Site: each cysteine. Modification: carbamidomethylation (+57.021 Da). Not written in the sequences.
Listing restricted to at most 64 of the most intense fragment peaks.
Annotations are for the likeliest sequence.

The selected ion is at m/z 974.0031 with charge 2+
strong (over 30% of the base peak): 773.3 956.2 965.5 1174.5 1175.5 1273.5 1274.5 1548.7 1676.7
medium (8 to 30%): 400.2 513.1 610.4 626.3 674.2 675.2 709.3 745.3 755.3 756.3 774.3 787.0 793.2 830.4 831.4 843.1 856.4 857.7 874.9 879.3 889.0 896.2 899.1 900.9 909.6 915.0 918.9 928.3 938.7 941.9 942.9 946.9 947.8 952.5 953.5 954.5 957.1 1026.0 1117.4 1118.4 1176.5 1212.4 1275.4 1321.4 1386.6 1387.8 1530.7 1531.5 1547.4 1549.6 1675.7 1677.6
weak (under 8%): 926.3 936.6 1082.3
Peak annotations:
400.2,y3
513.1,y4
626.3,y5
856.4,y7
1117.4,y9
1174.5,y10
1273.5,y11
1386.6,y12
674.2,b7
773.3,b8
830.4,b9
1321.4,b13
1675.7,b16
952.5,y8-H2O
1530.7,b15-NH3
745.3,a8
755.3,y6 or b8-H2O
675.2,b7 iso1
774.3,b8 iso1
1118.4,y9 iso1
1175.5,y10 iso1
1274.5,y11 iso1
1531.5,b15-NH3 iso1
1676.7,b16 iso1
Possible sequences: {"VGGM[Oxidation]AEIVGFNTELLQPR": "99%"}
Mods: oxidation on M4; Chemical formula: C85H139N23O27S; Backbone bonds with an ion: 9 of 17; Protein's organism: Escherichia coli; Measured neutral mass: 1945.992 Da; Residues whose order the peaks leave open: V1-E6, F10-N11, T12-E13, P17-R18

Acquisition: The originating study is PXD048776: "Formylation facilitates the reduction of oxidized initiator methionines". The sample material stems from Escherichia coli. Recorded for this sample: method: C18 nanoLC, Orbitrap Fusion Lumos, positive mode, DDA CID. Cleaved with trypsin. Peptide fragmentation: CID. Low-resolution MS/MS; allow 0.5 m/z on fragment masses.